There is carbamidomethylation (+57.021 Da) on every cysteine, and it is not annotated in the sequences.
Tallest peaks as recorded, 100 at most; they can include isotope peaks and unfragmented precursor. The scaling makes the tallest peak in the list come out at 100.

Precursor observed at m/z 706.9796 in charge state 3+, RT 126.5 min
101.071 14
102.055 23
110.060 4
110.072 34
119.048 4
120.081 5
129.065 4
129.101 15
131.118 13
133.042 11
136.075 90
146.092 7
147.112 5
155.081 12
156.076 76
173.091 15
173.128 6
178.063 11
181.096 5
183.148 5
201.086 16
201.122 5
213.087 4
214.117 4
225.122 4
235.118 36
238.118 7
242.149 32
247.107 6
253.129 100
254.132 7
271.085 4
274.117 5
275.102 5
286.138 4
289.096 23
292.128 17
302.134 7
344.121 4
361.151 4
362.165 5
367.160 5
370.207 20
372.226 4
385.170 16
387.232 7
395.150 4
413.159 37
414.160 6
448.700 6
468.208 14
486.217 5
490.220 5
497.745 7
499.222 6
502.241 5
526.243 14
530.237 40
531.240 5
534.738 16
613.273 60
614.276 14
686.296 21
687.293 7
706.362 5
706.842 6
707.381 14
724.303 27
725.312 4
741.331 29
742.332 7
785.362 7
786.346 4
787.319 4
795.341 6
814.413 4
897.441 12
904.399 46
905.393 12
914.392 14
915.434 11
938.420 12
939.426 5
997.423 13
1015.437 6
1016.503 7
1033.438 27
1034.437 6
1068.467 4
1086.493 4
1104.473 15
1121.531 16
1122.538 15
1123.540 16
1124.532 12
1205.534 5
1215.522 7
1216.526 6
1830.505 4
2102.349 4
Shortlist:
* IQQCPGTETAEYQSLCPH (confident, 99%)
Theoretical neutral mass: 2117.9146 Da | Mass error: +1.1 ppm | Explained intensity: 72% | Cleavages seen: 14 of 17 | Protein: Latent-transforming growth factor beta-binding protein 4 (LTBP4, Q8N2S1) | Species: Homo sapiens | Observed mass: 2117.917 Da | Order not shown by the fragments: I1-Q2, P5-T7
Assignments:
Imm-Q 101.071
Imm-E 102.055
Imm-H 110.072
Imm-C(cam) 133.042
Imm-Y 136.075
int(PG) 155.081
y1 156.076
int(TA) 173.091
int(SL-CO) 173.128
int(AE) 201.086
int(SL) 201.122
b2-NH3 225.122
y2-H2O 235.118
b2 242.149
y2 253.129
y2 iso1 254.132
int(QC) 289.096
int(YQ) 292.128
int(ETA) 302.134
int(SLC) 361.151
y6-H2O^2 362.165
b3 370.207
int(PGTE) 385.170
y3-H2O 395.150
y3 413.159
y3 iso1 414.160
int(PGTET) 486.217
a4 502.241
y4 526.243
b4 530.237
b4 iso1 531.240
y5 613.273
y5 iso1 614.276
y6-NH3 724.303
y6-NH3 iso1 725.312
y6 741.331
y6 iso1 742.332
b7 785.362
y14-H2O^2 786.346
y14^2 795.341
y7 904.399
b8 914.392
b9 1015.437
y8 1033.438
y8 iso1 1034.437
b10-H2O 1068.467
b10 1086.493
y9 1104.473
y10 1205.534
b11 1215.522
b11 iso1 1216.526

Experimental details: Sample: Homo sapiens. Sample conditions: fraction: 09. Fragment ions were generated by HCD.